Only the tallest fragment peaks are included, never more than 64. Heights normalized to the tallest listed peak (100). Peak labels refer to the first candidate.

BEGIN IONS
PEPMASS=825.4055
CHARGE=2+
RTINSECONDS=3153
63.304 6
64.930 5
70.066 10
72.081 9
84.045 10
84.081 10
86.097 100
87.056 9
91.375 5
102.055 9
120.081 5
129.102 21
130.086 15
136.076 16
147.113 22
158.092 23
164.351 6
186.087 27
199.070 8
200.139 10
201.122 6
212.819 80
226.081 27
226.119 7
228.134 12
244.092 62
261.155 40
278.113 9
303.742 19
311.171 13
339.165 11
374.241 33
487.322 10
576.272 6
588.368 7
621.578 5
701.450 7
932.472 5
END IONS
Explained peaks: 147.113 (y1 +K), 261.155 (y2 +N), 374.241 (y3 +L), 487.322 (y4 +I), 588.368 (y5 +T), 701.450 (y6 +L), 244.092 (b2 +EN), 129.102 (y1-H2O), 130.086 (y1-NH3), 226.081 (b2-H2O), 339.165 (b3-H2O), 102.055 (a1), 200.139 (internal-NL-CO), 201.122 (internal-LS), 228.134 (internal-NL), 84.045 (imm E-H2O), 84.081 (imm K-NH3), 86.097 (imm L/I), 87.056 (imm N)
Rank 1: ENLSNEDM[+15.9949]LTILNK - confident
PTMs: oxidation on M8
Formula: C68H116N18O27S
Monoisotopic mass: 1648.7978 Da
Backbone bonds with an ion: 7 of 13
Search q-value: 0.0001
Protein match: Acetate kinase (ackA, A0A3F3GYV1)
Protein's organism: Fructobacillus tropaeoli
Neutral mass: 1648.796 Da
Stretches of unproven order: E1-N2, L3-M8

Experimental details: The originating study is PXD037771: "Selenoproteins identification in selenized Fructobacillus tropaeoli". The sample comes from Fructobacillus tropaeoli. Experimental condition: strain: CRL 2034; material: cell-free extract; medium: MRSf; time: 24 h growth; extract: size-exclusion chromatography selenium peak fraction, trypsin digest. Digestion of the proteins employed trypsin. These are HCD spectra acquired on Q Exactive HF.